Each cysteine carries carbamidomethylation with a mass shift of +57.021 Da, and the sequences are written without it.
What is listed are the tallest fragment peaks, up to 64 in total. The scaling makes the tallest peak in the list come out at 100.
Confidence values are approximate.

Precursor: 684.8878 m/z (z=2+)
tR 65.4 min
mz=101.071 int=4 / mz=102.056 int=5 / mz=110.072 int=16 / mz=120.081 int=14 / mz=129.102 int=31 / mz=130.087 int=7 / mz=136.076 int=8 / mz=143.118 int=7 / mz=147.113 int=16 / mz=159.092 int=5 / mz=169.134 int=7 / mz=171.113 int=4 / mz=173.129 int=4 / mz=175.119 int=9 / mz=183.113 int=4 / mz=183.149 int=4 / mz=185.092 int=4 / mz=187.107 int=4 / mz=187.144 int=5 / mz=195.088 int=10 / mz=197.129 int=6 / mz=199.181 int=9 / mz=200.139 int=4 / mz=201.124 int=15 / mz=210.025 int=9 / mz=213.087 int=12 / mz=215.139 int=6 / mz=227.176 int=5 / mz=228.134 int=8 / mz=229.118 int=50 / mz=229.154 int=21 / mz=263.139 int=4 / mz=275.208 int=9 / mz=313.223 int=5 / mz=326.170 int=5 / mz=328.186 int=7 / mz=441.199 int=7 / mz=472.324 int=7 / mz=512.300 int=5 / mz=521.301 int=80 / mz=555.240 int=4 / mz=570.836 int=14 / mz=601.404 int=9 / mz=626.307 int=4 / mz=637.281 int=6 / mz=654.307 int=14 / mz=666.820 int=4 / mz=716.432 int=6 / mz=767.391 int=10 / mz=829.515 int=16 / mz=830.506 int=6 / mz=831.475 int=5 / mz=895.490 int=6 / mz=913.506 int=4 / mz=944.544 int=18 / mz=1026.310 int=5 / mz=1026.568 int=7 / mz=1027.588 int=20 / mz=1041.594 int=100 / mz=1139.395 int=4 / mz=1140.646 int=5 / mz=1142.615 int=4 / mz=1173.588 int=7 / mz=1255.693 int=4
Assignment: LDVPDLDNVIKK
Est. probability: 99%
Molecular formula: C61H105N15O20
Matched intensity: 62%
Bonds covered: 9 of 11
Source protein: Very-long-chain 3-oxoacyl-CoA reductase (HSD17B12, Q53GQ0)
Protein positions: 145-156
Precursor neutral mass: 1367.761 Da
Order not shown by the fragments: N8-I10
Assignments:
129.102	y1-H2O
130.087	y1-NH3
147.113	y1
169.134	int. VP-CO
185.092	int. PD-CO
197.129	int. VP
201.124	a2
213.087	int. PD
229.118	b2
275.208	y2
326.170	int. PDL
328.186	b3
441.199	int. PDLD
512.300	y9-H2O^2
521.301	y9^2
555.240	int. PDLDN
570.836	y10^2
601.404	y5
654.307	int. PDLDNV
716.432	y6
829.515	y7
944.544	y8
1041.594	y9
1255.693	y11

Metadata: Species of origin: Homo sapiens. Sample details: material: lung tissue; clinical group: lung adenocarcinoma tumor; method: nanoLC-MS/MS, Q Exactive Plus, data-dependent, label-free. Dissociation method: HCD.